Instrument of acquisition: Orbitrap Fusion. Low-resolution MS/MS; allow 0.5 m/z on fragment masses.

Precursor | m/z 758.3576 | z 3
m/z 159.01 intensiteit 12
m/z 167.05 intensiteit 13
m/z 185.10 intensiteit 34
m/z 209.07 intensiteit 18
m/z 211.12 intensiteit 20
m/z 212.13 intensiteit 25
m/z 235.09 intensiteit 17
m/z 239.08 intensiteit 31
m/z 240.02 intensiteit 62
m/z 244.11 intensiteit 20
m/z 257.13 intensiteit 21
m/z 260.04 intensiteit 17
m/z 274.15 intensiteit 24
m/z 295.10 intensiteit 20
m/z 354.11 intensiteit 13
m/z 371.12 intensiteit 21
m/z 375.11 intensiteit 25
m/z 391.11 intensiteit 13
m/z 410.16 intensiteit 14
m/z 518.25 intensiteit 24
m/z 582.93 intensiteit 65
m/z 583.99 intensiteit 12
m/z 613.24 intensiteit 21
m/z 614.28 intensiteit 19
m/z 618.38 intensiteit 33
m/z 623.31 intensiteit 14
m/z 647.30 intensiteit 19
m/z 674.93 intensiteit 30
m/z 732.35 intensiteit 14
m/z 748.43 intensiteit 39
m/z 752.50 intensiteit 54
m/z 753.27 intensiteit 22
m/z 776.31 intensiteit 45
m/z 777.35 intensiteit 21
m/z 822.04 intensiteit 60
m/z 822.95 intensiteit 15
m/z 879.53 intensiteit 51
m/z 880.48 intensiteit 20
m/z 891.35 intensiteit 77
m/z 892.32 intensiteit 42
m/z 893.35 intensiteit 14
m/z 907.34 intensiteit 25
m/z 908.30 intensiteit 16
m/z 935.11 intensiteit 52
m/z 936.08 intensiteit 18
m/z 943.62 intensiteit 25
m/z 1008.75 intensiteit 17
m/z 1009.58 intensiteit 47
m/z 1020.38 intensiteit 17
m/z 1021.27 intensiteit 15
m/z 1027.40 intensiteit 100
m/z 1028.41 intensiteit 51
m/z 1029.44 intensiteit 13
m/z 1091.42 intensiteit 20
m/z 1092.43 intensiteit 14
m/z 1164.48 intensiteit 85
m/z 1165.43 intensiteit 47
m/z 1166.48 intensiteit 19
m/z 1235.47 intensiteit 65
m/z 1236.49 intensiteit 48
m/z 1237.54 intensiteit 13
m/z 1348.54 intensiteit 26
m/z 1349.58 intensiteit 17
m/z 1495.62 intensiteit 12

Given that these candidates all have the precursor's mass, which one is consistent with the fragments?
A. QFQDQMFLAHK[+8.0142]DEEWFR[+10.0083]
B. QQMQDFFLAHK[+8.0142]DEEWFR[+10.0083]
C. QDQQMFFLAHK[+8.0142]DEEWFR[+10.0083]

Option B: QQMQDFFLAHK[+8.0142]DEEWFR[+10.0083]. The matched b and y ions number 18 for A, 22 for B and 19 for C.

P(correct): 99%
Fragment annotation:
1027.40 → y_7
1164.48 → y_8
891.35 → y_6
582.93 → y_8^2
1235.47 → y_9
240.02 → b_2-NH3
822.04 → y_12^2
752.50 → precursor-H2O^3
1028.41 → y_7 iso1
879.53 → y_13^2
1236.49 → y_9 iso1
1165.43 → y_8 iso1
776.31 → y_5
892.32 → y_6 iso1
748.43 → y_11^2
185.10 → y_1
618.38 → y_9^2
239.08 → b_2-H2O
674.93 → y_10^2
1348.54 → y_10
907.34 → b_7-H2O
943.62 → y_14^2
518.25 → y_3
777.35 → y_5 iso1
257.13 → b_2
371.12 → b_3-NH3
613.24 → b_5-H2O
1091.42 → b_9-H2O
647.30 → y_4
1008.75 → y_15^2
1020.38 → b_8-H2O
1349.58 → y_10 iso1
1092.43 → b_9-H2O iso1
167.05 → y_1-H2O or y_2^2
1495.62 → y_11
159.01 → immonium W